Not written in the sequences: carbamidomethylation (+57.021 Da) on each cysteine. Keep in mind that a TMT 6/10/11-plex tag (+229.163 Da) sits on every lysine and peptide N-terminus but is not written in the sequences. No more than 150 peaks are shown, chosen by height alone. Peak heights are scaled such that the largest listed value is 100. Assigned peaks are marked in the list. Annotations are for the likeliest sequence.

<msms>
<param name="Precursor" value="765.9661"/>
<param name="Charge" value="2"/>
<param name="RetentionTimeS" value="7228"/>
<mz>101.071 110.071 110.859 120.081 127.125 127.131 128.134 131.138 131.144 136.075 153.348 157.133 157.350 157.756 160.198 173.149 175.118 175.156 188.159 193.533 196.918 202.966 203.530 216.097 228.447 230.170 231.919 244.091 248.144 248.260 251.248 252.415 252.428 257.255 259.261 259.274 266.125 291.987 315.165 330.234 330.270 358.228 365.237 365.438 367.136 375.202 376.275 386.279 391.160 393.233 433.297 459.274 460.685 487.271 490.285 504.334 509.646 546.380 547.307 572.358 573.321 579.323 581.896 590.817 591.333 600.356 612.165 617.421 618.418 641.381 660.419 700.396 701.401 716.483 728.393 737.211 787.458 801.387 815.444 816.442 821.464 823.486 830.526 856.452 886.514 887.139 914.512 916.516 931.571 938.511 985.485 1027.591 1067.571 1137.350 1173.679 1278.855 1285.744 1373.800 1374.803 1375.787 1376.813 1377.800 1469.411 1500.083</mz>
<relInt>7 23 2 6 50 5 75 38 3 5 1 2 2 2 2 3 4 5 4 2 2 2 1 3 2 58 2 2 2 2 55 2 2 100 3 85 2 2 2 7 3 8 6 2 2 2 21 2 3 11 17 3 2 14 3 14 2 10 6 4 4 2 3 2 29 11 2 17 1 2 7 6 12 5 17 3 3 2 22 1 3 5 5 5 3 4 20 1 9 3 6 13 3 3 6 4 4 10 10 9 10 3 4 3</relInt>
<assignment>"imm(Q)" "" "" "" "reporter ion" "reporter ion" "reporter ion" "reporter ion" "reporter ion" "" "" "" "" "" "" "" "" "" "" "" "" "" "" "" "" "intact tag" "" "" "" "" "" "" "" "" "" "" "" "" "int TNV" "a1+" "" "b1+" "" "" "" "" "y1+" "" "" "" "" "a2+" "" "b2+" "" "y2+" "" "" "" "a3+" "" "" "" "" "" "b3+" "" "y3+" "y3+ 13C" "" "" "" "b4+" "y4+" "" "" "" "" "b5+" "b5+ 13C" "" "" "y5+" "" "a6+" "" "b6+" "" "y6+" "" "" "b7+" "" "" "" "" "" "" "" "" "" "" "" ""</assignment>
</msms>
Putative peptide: QELTNVLQK
Estimated confidence: 99%
Theoretical neutral mass: 1529.9183 Da | Mass error: -0.4 ppm | Share of listed intensity explained: 42% | Bond coverage: 8 of 8 | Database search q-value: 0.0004 | Organism: Mytilus galloprovincialis | Order taken from the database: none

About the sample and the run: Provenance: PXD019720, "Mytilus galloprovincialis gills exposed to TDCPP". Source organism: Mytilus galloprovincialis. Experimental condition: run type: fraction series; material: gills; mixed conditions: control, solvent control (acetone) and TDCPP 10 µg/L at 7 and 28 days; extract: high pH reversed-phase peptide fraction; fraction: fraction 5. Proteins were proteolysed with trypsin. Data were collected on LTQ Orbitrap Elite.